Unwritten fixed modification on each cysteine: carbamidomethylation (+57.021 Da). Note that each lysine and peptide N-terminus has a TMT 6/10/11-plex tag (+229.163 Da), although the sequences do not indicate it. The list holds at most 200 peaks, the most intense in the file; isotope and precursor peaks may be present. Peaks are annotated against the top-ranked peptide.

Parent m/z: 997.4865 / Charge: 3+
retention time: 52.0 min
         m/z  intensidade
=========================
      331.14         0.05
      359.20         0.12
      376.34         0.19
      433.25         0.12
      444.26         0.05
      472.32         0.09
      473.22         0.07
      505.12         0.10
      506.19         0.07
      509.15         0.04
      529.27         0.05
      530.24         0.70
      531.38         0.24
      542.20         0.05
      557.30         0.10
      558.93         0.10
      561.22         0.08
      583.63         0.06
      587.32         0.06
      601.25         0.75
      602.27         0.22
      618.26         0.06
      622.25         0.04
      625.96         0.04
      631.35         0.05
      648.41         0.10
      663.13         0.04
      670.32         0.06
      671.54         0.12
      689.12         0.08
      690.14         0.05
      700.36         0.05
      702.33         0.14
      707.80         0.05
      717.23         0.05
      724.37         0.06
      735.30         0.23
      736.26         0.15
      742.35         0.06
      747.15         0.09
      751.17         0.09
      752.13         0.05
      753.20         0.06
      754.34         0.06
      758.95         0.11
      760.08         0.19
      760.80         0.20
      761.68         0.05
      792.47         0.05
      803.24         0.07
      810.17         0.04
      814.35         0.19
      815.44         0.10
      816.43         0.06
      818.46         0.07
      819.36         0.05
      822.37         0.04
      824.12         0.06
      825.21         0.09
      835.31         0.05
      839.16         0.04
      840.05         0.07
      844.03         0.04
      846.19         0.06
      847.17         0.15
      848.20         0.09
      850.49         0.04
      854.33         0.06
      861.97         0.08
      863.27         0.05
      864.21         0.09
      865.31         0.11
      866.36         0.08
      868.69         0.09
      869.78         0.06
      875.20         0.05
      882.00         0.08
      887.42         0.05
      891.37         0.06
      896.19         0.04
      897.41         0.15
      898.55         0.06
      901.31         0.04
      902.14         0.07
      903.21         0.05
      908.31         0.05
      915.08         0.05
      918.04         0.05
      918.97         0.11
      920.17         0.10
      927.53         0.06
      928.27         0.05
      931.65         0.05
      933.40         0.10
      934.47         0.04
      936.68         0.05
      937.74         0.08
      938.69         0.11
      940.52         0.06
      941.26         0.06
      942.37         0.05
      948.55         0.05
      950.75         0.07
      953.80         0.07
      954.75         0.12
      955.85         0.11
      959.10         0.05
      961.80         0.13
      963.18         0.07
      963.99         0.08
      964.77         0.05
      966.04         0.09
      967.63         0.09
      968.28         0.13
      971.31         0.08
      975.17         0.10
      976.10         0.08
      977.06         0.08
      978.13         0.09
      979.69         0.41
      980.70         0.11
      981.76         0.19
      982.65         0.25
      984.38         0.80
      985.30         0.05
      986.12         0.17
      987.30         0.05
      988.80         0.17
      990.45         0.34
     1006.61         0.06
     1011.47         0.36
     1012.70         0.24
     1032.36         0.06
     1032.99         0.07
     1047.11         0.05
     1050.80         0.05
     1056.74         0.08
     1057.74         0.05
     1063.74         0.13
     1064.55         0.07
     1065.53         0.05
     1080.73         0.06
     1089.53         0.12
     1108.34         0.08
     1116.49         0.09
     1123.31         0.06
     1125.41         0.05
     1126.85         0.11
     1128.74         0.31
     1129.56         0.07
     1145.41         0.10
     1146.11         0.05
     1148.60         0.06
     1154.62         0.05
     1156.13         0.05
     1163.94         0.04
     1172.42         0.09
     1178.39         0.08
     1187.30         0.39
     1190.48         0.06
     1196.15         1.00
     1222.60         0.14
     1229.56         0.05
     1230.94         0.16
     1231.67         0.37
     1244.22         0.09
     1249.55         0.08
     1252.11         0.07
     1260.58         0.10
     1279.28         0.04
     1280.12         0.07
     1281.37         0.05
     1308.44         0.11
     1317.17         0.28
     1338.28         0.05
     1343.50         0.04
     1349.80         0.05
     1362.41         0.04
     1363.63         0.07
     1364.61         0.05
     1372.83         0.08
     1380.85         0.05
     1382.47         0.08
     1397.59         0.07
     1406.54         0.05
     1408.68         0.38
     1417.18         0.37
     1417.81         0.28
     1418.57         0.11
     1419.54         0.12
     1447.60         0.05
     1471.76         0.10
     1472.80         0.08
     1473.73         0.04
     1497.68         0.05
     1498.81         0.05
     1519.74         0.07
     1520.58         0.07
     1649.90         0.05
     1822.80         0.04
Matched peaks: 376.34 = y1 | 433.25 = y2 | 561.22 = y4 | 648.41 = y5 | 735.30 = y6 | 864.21 = y7 | 1011.47 = y8 | 1519.74 = y13 | 760.80 = y13++ | 825.21 = y14++ | 1145.41 = y19++ | 359.20 = b1 | 472.32 = b2 | 601.25 = b3 | 702.33 = b4 | 865.31 = b5 | 1116.49 = b7 | 558.93 = b7++ | 1229.56 = b8 | 1471.76 = b10 | 933.40 = b14++ | 990.45 = b15++ | 1128.74 = b17++ | 1172.42 = b18++ | 1244.22 = b20++ | 984.38 = b6-H2O | 331.14 = a1 | 444.26 = a2 | 1063.74 = y18++ or b16++ | 1260.58 = y10-NH3 or y21++ | 602.27 = b3 13C | 985.30 = b6-H2O 13C | 1472.80 = b10 13C | 1520.58 = y13 13C
Candidate sequences: {"EIETYHNLLEGGQEDFESSGAGK + a sodium ion in place of a proton (+21.982 Da) (site open)": "strong"}
Protein match: Keratin, type I cytoskeletal 9 (KRT9, P35527)
Residues: 450-472
Organism: Homo sapiens

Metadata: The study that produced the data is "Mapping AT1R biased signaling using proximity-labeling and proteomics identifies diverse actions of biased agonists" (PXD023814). The material is from Homo sapiens. Sample conditions: material: cells (streptavidin-enriched proximity-labeled proteins); genotype: doxycycline-inducible AT1R-APEX overexpression; extract: biotin-streptavidin enrichment; method: TMT multiplexed labeling, Orbitrap. Digestion of the proteins employed trypsin. Fragmentation | CID. Low-resolution MS/MS; allow 0.5 m/z on fragment masses.